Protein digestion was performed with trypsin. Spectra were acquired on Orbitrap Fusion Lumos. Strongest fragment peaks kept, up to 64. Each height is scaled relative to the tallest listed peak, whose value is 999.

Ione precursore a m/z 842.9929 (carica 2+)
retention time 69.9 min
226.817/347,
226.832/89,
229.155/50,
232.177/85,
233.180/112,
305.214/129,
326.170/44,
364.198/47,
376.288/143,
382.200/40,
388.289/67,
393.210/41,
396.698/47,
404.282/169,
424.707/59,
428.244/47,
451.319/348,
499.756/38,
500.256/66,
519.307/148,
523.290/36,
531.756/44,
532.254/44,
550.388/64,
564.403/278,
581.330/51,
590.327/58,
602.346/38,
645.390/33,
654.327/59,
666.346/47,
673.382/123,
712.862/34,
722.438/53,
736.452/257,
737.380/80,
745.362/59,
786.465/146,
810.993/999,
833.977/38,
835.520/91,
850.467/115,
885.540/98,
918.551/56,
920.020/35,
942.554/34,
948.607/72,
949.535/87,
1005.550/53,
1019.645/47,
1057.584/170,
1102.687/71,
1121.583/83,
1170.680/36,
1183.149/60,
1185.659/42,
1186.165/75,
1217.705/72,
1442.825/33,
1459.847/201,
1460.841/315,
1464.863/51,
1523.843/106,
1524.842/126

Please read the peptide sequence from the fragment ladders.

Precursor (2+) at m/z 842.9929: neutral mass 1683.971 Da.

y series from the C-terminal end, starting value H2O + H+ (19.018):
y1 451.319: +432.301 = K(+304.21)
y2 564.403: +113.084 = L/I
y4 736.452: +172.049 = a gap, perhaps D + G
y5 835.520: +99.068 = V
y6 948.607: +113.087 = L/I
y7 1019.645: +71.038 = A
Last y ion to whole peptide (MH+): 665.33 = unidentified residues

Starting from a proton (1.007), the b series reads from the N-terminus:
b1 404.282: +403.275 = V with the terminal +304.21
b2 519.307: +115.025 = D
b3 666.346: +147.039 = M(+15.99)
b4 737.380: +71.034 = A
b5 850.467: +113.087 = L/I
b6 949.535: +99.068 = V
b8 1121.583: +172.048 = a gap, perhaps D + G
How far from the last b ion to MH+ minus water? 545.38 = a gap, perhaps K(+304.21) + L/I

These singly charged ions give only part of the sequence: [TMTpro]-VDM[Oxidation]ALV(172.048 Da)LK[TMTpro]. L stands for leucine or isoleucine, which have the same mass.

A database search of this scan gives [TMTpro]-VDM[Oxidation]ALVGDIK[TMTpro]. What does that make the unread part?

- GD: calculated 172.048, observed 172.048
Its calculated mass is 1683.973 Da, and the precursor gives 1683.971.

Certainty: 99%
Interpreted peaks: 451.319 -> y1; 564.403 -> y2; 736.452 -> y4; 835.520 -> y5; 948.607 -> y6; 1019.645 -> y7; 404.282 -> b1; 519.307 -> b2; 666.346 -> b3; 737.380 -> b4; 850.467 -> b5; 949.535 -> b6; 1121.583 -> b8; 1217.705 -> y9-CH4SO; 602.346 -> b3-CH4SO; 673.382 -> b4-CH4SO; 786.465 -> b5-CH4SO; 885.540 -> b6-CH4SO; 942.554 -> b7-CH4SO; 1057.584 -> b8-CH4SO; 376.288 -> a1; 810.993 -> precursor-CH4SO++; 305.214 -> intact tag